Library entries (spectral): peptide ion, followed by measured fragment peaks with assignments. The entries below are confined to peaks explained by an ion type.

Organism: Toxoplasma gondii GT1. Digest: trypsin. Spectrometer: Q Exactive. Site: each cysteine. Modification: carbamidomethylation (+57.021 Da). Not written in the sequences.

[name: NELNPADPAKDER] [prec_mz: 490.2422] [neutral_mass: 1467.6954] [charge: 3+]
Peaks
102.06	370 imm(E)
175.12	628 y1
216.10	414 a2
226.08	238 b2-H2O
244.09	310 b2
284.12	400 internal-PAD
304.16	857 y2
357.18	185 b3
358.19	389 y6²⁺
412.22	121 internal-DPAK
499.75	832 y9²⁺
556.77	168 y10²⁺
618.32	207 y5
715.37	1000 y6
830.41	220 y7
901.43	143 y8
998.49	231 y9
END
Match probability: 0.99

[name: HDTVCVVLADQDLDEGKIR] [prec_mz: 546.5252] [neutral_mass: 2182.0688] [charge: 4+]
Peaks
157.13	231 internal-LA-CO
175.12	455 y1
183.11	424 internal-TV-H2O
185.13	146 internal-LA
185.16	247 internal-VL-CO
201.12	288 internal-TV
213.16	150 internal-VL
229.12	184 internal-DL
244.09	247 internal-DQ
253.09	308 b2
288.20	155 y2
307.12	272 b5²⁺
354.14	163 b3
359.12	177 internal-DQD
453.21	531 b4
473.32	305 y4
528.78	357 y9-NH3²⁺
537.29	318 y9²⁺
594.80	727 y10²⁺
602.36	457 y5
613.24	890 b5
621.31	176 y11-H2O²⁺
630.32	813 y11²⁺
686.86	451 y12²⁺
712.31	1000 b6
717.39	760 y6
736.38	196 y13²⁺
811.38	389 b7
830.48	502 y7
945.50	576 y8
1056.53	172 y9-NH3
1073.55	228 y9
1188.59	324 y10
1259.61	179 y11
END
Match probability: 0.99

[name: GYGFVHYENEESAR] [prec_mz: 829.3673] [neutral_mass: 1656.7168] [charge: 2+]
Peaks
120.08	161 imm(F)
136.08	89 imm(Y)
175.12	264 y1
193.10	151 a2
221.09	110 b2
278.11	283 b3
301.13	90 internal-HY
333.19	110 y3
397.19	294 a4
425.18	142 b4
462.23	128 y4
496.25	118 a5
524.25	75 b5
567.74	680 y9²⁺
617.28	158 y10²⁺
633.32	143 a6
661.31	235 b6
705.32	200 y6
719.32	171 y12²⁺
796.38	75 a7
820.85	94 prec-NH3²⁺
824.37	117 b7
834.36	454 y7
997.42	955 y8
1134.48	1000 y9
1233.55	253 y10
END
Match probability: 0.99